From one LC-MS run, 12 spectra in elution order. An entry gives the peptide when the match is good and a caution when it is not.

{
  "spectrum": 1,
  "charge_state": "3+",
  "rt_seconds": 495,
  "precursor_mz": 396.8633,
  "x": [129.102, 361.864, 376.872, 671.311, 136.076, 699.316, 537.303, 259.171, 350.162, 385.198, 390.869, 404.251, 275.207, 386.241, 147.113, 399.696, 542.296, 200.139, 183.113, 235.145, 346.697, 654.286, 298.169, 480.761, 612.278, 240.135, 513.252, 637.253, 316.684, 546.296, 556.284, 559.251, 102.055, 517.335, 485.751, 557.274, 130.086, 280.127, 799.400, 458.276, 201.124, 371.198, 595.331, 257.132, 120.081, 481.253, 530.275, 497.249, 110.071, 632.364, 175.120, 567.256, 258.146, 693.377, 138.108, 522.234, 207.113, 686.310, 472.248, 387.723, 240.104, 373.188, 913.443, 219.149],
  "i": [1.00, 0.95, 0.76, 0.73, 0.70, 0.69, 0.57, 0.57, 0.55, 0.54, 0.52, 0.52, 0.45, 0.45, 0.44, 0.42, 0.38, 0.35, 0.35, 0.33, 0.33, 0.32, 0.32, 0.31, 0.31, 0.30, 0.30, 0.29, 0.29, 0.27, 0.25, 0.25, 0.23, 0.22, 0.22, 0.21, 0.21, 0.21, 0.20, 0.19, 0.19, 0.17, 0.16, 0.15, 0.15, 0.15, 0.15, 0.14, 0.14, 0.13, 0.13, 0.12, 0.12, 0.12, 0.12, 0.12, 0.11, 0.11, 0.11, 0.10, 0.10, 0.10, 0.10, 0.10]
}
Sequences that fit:
  QVYVGENHRS: 40%
  other: 60%
Assigned peaks: immonium E 102.055, immonium H 110.071, immonium Y 136.076, a2 200.139, y4 2+ 257.132, y6 2+ 350.162, b3-H2O 373.188, y7 2+ 399.696, y4 513.252, y6 699.316

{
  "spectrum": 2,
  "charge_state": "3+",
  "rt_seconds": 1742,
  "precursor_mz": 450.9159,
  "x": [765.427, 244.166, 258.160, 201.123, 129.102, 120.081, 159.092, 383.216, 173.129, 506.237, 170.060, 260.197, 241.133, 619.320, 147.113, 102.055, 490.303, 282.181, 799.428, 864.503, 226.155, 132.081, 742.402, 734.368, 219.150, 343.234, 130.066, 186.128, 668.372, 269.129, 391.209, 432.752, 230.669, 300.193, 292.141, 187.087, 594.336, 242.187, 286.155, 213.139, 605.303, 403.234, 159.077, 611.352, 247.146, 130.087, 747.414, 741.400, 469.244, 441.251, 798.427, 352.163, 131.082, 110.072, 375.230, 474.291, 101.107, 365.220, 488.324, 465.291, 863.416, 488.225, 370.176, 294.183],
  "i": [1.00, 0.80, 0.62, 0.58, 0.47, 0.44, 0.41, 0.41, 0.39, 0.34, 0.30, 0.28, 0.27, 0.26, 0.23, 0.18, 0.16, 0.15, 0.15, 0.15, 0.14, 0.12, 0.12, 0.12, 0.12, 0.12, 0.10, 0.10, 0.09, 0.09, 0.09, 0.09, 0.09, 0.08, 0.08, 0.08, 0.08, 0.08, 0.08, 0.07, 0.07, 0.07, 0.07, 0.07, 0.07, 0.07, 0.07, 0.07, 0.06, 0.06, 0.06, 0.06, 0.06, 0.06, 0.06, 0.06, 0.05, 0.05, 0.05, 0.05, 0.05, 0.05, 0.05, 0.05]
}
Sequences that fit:
  IKFVEDEFVPK: 99%
PTMs: none
Molecular formula: C65H99N13O18
Monoisotopic mass: 1349.7231 Da
Bonds covered: 7 of 10
Assigned peaks: immonium K 101.107, immonium E 102.055, immonium F 120.081, y1-H2O 129.102, y1-NH3 130.087, y1 147.113, b3-H2O 2+ 186.128, y2-H2O 226.155, b2 242.187, y2 244.166, y3 343.234, b4 488.324, y4 490.303, y6 734.368, y7 863.416

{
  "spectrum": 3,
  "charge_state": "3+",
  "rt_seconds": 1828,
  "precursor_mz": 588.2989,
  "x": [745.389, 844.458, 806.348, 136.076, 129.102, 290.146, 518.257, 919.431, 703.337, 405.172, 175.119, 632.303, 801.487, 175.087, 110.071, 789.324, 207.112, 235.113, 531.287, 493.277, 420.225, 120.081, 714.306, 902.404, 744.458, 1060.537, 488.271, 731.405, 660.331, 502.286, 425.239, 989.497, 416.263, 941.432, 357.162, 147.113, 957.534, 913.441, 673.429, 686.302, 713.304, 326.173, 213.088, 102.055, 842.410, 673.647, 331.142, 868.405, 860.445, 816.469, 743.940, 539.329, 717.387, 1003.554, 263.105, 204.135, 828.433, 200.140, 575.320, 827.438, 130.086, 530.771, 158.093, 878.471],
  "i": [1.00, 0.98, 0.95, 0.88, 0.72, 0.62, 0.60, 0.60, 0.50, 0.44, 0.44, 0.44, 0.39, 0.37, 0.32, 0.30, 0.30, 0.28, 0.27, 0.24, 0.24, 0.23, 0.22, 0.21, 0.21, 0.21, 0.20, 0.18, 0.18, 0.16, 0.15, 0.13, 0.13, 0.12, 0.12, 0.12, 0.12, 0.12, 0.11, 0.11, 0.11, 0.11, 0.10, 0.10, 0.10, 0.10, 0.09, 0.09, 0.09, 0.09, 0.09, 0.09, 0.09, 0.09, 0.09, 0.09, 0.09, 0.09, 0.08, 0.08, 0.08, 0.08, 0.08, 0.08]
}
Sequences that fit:
  KYQPDIVLCNAIDDR: 90%
Assigned peaks: immonium Y 136.076, y1-NH3 158.093, y1 175.119, internal PD 213.088, y2 290.146, internal PDI 326.173, internal LCN 331.142, y3 405.172, b3 420.225, internal PDIV 425.239, y4 518.257, b5 632.303, y6 703.337, b6 745.389, y7-NH3 789.324, y7 806.348, b7 844.458, y8-NH3 902.404, y8 919.431, b8 957.534

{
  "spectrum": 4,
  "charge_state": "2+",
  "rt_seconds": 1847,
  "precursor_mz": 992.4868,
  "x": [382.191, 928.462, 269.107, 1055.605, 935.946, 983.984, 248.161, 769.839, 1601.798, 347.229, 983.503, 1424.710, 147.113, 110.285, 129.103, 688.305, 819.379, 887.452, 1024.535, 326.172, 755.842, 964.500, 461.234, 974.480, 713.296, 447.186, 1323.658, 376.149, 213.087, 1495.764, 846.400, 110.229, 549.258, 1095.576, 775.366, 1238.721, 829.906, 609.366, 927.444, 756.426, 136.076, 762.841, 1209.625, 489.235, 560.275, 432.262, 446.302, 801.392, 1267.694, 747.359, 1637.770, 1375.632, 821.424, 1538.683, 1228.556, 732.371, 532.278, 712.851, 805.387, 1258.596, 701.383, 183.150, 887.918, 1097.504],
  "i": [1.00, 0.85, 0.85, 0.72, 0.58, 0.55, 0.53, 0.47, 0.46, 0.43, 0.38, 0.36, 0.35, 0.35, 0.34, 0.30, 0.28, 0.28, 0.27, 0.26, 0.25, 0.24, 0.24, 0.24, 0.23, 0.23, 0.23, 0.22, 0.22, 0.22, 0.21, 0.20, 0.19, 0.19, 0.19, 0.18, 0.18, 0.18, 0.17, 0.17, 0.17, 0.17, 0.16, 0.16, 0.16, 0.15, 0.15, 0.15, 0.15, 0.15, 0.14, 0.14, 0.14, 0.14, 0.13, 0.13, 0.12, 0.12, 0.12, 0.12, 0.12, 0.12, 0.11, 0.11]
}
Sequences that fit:
  MHIPVFGNGDVDSPEAAVK at M+1: 60%
  other: 40%
Assigned peaks: y1-H2O 129.103, y1 147.113, b2 269.107, b3 382.191, b4-H2O 461.234, y7 701.383, y16 2+ 801.392, y13 1258.596, y16 1601.798

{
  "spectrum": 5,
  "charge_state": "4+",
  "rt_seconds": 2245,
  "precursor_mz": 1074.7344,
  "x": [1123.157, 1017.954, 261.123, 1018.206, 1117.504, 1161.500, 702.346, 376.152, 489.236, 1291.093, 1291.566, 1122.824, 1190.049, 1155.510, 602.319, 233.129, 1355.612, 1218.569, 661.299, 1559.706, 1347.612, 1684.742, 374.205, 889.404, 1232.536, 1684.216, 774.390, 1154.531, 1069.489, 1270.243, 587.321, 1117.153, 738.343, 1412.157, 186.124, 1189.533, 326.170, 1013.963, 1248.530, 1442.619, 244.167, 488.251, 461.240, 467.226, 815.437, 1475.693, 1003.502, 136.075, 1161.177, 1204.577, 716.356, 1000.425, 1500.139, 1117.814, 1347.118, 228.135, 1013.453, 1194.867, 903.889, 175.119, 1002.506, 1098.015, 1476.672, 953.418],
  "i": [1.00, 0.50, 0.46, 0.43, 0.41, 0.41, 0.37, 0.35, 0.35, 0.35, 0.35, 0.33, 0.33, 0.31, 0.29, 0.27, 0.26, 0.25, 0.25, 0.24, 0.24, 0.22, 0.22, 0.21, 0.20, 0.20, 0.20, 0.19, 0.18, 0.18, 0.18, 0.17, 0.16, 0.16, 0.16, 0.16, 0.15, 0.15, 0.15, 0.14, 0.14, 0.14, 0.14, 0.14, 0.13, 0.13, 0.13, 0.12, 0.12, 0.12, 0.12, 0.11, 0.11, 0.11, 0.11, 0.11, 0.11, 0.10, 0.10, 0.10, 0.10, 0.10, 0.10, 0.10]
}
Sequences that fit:
  LDPYINVDPGTLNPYEHGECYVTDDGAETDLDLGHYER: 90%
Assigned peaks: immonium Y 136.075, y1 175.119, b3 326.170, internal PYI 374.205, internal DPY 376.152, a4 461.240, y3 467.226, internal PYIN 488.251, b4 489.236, internal PYINV 587.321, b5 602.319, y5 661.299, internal PYINVD 702.346, b6 716.356, y13 2+ 738.343, y6 774.390, b7 815.437, y7 889.404, y16 2+ 903.889, y17 2+ 953.418, y8 1002.506, y8 iso1 1003.502, y30 3+ 1122.824, y30 3+ iso1 1123.157, y31 3+ 1161.177, y10 1218.569, y11 1347.612, y25 2+ 1442.619, y13 1475.693

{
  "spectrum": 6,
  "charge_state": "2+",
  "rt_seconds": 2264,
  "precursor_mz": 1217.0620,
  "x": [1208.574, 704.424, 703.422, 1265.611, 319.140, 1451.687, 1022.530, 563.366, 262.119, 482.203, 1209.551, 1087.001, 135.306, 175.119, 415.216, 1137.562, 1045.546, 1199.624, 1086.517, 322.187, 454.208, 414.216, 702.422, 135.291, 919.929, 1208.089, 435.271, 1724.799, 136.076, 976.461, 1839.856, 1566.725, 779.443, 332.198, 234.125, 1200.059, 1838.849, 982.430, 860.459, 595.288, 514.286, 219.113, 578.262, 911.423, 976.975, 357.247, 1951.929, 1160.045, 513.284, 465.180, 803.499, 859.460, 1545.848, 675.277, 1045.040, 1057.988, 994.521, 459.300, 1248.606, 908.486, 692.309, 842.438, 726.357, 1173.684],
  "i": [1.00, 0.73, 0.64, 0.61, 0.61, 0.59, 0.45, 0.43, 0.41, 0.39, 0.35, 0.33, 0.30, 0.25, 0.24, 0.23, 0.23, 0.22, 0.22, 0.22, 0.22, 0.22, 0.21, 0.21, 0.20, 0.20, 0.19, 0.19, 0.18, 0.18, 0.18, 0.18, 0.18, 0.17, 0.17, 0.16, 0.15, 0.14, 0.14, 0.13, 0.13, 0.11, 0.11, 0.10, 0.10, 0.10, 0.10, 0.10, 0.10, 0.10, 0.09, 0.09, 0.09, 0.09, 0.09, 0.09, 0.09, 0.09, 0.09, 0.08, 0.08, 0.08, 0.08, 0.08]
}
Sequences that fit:
  NFGYLNGTDWGADNETDKLFR: 99%
PTMs: none
Molecular formula: C108H153N29O36
Monoisotopic mass: 2432.1033 Da
Bonds covered: 18 of 20
Assigned peaks: immonium Y 136.076, y1 175.119, a2 234.125, b2 262.119, b3 319.140, y2 322.187, y3 435.271, a4 454.208, b4-NH3 465.180, b4 482.203, y4 563.366, b5-NH3 578.262, b5 595.288, b6-NH3 692.309, y12 2+ 726.357, y6 779.443, y7 908.486, y16-NH3 2+ 911.423, y16 2+ 919.929, y17 2+ 976.461, b9 982.430, y8 1022.530, y18 2+ 1057.988, y19 2+ 1086.517, y9 1137.562, y20 2+ 1160.045, y10 1208.574, y11-NH3 1248.606, y11 1265.611, y12 1451.687, y13 1566.725, y15 1724.799, y16 1838.849, y16 iso1 1839.856, y17 1951.929

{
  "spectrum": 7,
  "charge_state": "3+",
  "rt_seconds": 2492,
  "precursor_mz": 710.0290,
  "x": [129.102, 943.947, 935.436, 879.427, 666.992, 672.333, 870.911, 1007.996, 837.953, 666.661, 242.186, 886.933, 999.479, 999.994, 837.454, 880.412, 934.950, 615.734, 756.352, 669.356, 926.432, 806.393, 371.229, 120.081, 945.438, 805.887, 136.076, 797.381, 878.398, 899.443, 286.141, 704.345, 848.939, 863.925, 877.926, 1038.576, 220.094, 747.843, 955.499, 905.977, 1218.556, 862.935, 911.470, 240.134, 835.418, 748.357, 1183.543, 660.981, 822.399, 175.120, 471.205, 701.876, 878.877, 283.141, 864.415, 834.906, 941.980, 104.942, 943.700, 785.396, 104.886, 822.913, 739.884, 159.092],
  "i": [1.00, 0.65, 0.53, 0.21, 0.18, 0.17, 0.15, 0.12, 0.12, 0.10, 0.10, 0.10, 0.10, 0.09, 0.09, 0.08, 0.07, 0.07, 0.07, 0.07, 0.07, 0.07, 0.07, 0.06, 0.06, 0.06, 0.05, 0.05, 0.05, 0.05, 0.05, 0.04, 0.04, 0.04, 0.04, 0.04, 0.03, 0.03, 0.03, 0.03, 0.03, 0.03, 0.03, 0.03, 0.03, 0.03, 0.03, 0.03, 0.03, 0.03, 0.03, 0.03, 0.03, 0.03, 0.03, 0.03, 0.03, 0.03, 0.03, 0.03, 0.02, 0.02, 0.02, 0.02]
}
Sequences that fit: no confident match

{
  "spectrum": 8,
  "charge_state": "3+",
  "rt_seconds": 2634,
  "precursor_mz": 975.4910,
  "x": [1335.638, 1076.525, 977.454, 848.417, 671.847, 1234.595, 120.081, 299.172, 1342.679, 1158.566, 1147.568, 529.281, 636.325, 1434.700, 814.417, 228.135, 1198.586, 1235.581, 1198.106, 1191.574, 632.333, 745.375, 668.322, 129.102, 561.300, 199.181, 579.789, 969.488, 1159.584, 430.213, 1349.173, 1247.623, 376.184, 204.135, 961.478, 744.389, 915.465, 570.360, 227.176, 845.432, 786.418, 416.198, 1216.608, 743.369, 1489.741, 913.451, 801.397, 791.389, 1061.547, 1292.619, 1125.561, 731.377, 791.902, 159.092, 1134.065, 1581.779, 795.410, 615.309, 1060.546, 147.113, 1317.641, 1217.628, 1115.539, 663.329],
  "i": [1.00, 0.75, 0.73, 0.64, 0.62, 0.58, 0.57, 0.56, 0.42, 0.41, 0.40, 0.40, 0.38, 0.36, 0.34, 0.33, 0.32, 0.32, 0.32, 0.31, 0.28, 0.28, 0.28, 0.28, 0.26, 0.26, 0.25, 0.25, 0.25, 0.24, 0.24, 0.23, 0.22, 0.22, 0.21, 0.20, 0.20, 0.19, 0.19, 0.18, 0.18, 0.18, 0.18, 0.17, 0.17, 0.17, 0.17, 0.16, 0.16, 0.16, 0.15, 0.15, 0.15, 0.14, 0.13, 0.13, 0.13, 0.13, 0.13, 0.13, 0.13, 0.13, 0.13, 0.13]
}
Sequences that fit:
  INAMVKEGWELAFVTSAVESEAGKGDGK at M+1: 99%
PTMs: none
Molecular formula: C128H203N33O43S
Monoisotopic mass: 2922.4433 Da
Bonds covered: 21 of 27
Assigned peaks: immonium F 120.081, y1-H2O 129.102, y1 147.113, immonium W 159.092, y2 204.135, b2 228.135, b3 299.172, y4 376.184, y9-NH3 2+ 416.198, b4 430.213, b5 529.281, y6 561.300, b10 2+ 579.789, y7-NH3 615.309, y7 632.333, b11 2+ 636.325, b12-NH3 2+ 663.329, y14 2+ 668.322, b12 2+ 671.847, y8-H2O 743.369, b13 2+ 745.375, b7 786.418, y16 2+ 791.389, b15 2+ 845.432, y9 848.417, b17-H2O 2+ 915.465, parent-NH3 3+ 969.488, y10 977.454, y11 1076.525, y22 2+ 1134.065, y12 1147.568, b10 1158.566, y23 2+ 1198.106, y13 1234.595, y24 2+ 1247.623, y14-H2O 1317.641, y14 1335.638, b12 1342.679, y15 1434.700, b13 1489.741, y16 1581.779

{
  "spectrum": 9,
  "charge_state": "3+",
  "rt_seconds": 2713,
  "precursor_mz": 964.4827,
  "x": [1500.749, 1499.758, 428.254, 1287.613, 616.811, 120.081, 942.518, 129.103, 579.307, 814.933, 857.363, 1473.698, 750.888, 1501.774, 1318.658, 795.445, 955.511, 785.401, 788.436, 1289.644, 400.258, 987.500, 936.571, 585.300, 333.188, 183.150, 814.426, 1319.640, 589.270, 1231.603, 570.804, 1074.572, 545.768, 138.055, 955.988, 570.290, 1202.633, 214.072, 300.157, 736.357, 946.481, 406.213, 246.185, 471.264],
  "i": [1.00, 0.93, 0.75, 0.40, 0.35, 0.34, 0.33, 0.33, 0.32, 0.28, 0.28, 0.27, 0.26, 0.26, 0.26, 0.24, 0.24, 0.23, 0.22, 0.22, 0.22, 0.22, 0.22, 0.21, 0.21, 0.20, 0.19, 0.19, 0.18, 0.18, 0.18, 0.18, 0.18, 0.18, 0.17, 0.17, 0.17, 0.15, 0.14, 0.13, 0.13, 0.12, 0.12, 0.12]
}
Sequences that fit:
  IDNKNPLFNTFISVNDATTNFYDVK at M+1: 90%
PTMs: none
Molecular formula: C131H196N32O42
Monoisotopic mass: 2889.4185 Da
Bonds covered: 10 of 24
Assigned peaks: immonium F 120.081, y1-H2O 129.103, y2 246.185, b4 471.264, b10-NH3 2+ 570.804, b10 2+ 579.307, b5 585.300, y6 785.401, b7 795.445, b8 942.518, y8 987.500, y11 1287.613, y13 1473.698

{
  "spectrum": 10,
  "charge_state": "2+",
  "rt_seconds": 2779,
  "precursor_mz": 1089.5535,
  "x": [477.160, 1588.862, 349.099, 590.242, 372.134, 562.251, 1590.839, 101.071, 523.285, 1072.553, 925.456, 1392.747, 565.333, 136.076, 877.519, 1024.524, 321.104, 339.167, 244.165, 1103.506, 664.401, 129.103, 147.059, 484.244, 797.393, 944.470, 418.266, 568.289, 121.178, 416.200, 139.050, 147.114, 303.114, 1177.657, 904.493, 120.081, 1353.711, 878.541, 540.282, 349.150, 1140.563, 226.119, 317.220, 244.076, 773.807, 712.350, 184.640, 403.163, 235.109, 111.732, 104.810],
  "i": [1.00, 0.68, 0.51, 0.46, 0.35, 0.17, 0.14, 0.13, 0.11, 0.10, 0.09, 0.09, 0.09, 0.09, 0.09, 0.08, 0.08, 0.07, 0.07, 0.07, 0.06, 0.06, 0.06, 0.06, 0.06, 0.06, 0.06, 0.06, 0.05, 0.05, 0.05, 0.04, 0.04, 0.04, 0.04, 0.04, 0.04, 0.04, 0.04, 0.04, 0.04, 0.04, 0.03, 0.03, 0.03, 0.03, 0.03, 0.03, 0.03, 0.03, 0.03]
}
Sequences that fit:
  C[+71.0371]C[+71.0371]QIPVTDAIDNVVFTVAK: 90%
Assigned peaks: immonium Q 101.071, immonium F 120.081, y1-H2O 129.103, a1 147.059, y1 147.114, internal C[+71.0371]Q 303.114, y3 317.220, a2 321.104, b2 349.099, internal C[+71.0371]QI 416.200, y4 418.266, b3 477.160, internal PVTDA 484.244, a4 562.251, y5 565.333, b4 590.242, y6 664.401, y8 877.519, y13 1392.747, y15 1588.862

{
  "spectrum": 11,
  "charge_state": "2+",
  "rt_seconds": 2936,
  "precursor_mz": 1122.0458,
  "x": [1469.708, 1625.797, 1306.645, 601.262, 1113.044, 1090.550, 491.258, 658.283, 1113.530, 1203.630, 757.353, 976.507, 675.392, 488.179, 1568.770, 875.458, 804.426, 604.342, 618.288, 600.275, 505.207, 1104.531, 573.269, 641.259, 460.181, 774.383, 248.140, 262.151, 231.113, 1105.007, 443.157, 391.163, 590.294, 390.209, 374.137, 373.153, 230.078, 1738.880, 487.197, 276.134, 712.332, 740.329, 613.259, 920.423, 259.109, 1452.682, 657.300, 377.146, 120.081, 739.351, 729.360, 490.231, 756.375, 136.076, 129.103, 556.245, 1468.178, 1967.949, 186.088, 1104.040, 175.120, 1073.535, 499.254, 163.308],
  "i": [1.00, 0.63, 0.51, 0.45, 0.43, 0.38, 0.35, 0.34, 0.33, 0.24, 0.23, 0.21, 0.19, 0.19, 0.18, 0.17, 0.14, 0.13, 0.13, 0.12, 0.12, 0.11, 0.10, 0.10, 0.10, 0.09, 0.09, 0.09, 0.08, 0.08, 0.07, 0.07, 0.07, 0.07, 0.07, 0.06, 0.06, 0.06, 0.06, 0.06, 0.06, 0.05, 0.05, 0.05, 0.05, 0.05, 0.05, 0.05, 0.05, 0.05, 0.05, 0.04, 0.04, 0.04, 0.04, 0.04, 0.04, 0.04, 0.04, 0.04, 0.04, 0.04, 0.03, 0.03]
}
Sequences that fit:
  QFDNLGVYCLNTAEAITQSR: 90%
Assigned peaks: immonium F 120.081, immonium Y 136.076, y1 175.120, internal DN 230.078, a2 248.140, b2-NH3 259.109, y2 262.151, b2 276.134, b3-H2O 373.153, b3-NH3 374.137, internal FDN 377.146, y3 390.209, b3 391.163, b4-H2O 487.197, b4-NH3 488.179, internal FDNL 490.231, y4 491.258, b4 505.207, a5 590.294, b5-H2O 600.275, b5-NH3 601.262, y5 604.342, b5 618.288, b6-H2O 657.300, b6-NH3 658.283, b7-H2O 756.375, b7-NH3 757.353, b7 774.383, y7 804.426, y8 875.458, b8-NH3 920.423, y9 976.507, y10 1090.550, parent-H2O 2+ 1113.044, parent-NH3 2+ 1113.530, y11 1203.630, y12 1306.645, y13-NH3 1452.682, y13 1469.708, y14 1568.770, y15 1625.797, y16 1738.880, y18 1967.949

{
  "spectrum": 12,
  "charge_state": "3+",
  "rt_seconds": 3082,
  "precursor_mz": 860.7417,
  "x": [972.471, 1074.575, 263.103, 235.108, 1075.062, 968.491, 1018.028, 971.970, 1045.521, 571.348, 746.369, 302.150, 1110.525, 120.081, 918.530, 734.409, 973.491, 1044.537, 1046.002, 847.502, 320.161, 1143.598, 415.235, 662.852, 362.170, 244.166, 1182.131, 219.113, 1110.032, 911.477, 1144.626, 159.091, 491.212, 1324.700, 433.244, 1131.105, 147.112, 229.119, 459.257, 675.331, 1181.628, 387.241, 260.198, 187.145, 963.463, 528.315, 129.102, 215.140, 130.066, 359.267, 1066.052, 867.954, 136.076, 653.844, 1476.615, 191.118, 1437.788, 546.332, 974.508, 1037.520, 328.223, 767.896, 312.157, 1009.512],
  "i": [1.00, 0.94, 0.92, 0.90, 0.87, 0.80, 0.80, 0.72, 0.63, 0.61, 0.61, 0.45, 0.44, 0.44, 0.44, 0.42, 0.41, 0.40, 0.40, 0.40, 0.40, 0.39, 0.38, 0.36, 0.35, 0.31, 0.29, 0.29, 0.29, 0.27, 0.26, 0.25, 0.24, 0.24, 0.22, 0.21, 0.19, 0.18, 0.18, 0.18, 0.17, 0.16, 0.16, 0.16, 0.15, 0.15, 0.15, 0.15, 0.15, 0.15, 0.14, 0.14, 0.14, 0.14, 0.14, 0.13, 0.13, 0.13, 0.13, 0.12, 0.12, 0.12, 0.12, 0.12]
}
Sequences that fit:
  DFVEFPSQFNENWALYPDVLK and a sodium ion in place of a proton (+21.982 Da), position not fixed by the fragments: 90%
Assigned peaks: immonium F 120.081, y1-H2O 129.102, immonium Y 136.076, y1 147.112, immonium W 159.091, a2 235.108, y2 260.198, b2 263.103, internal PDV 312.157, y3 359.267, b3 362.170, b4 491.212, y5 571.348, y6 734.409, y7 847.502, y8 918.530, y16-NH3 2+ 963.463, y16 2+ 971.970, y16 2+ iso1 972.471, y17 2+ 1045.521, y18 2+ 1110.032, y18 2+ iso1 1110.525, b12 1476.615

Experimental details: The study covers Cellulophaga lytica and Pseudosulfitobacter pseudonitzschiae. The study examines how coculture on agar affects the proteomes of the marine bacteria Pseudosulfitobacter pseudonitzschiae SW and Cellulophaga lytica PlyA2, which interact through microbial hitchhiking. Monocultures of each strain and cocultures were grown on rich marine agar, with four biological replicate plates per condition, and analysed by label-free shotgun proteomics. Recorded for this sample: material: cells from agar colonies; medium: RMAR agar (1.2% agar). Proteolysis: trypsin. The measurements used Orbitrap Exploris 480 as the mass spectrometer and HCD for fragmentation.